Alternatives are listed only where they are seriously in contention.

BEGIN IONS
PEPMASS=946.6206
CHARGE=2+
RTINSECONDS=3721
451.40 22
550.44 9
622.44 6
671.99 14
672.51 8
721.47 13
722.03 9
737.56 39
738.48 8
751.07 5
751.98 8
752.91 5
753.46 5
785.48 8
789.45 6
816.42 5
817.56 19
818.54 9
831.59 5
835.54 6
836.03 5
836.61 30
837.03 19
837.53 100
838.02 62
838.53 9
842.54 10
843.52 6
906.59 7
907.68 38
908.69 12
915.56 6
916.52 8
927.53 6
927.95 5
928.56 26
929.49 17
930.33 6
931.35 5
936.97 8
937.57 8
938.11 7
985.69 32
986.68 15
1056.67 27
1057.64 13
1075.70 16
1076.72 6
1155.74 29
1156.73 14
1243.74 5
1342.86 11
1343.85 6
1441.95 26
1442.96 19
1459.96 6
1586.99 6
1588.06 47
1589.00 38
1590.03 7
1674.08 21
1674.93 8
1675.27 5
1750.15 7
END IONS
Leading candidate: [iTRAQ8plex]-K[iTRAQ8plex]VAPAPAVVK[iTRAQ8plex]
Assignment confidence: 0.99
Elemental formula: C67[13C]21H154N21[15N]3O20; Explained intensity: 43%; Backbone bonds with an ion: 7 of 9; Precursor neutral mass: 1891.227 Da; Residues whose order the peaks leave open: P4-A5, P6-A7
Fragment ions: 451.40: y1; 550.44: y2; 817.56: y5; 985.69: y7; 1056.67: y8; 1155.74: y9; 737.56: b1; 836.61: b2; 907.68: b3; 1075.70: b5; 1243.74: b7; 622.44: b7(2+); 1342.86: b8; 671.99: b8(2+); 1441.95: b9; 721.47: b9(2+); 937.57: p-H2O(2+); 738.48: b1 iso1; 908.69: b3 iso1; 1057.64: y8 iso1; 1076.72: b5 iso1; 1156.73: y9 iso1; 1343.85: b8 iso1; 1442.96: b9 iso1

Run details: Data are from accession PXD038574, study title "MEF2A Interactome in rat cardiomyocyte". Species: Rattus norvegicus. Enzyme used for proteolysis: trypsin. Fragmentation by CID; spectra measured on Orbitrap Fusion. Fragments were measured at unit resolution, so match them within 0.5 m/z.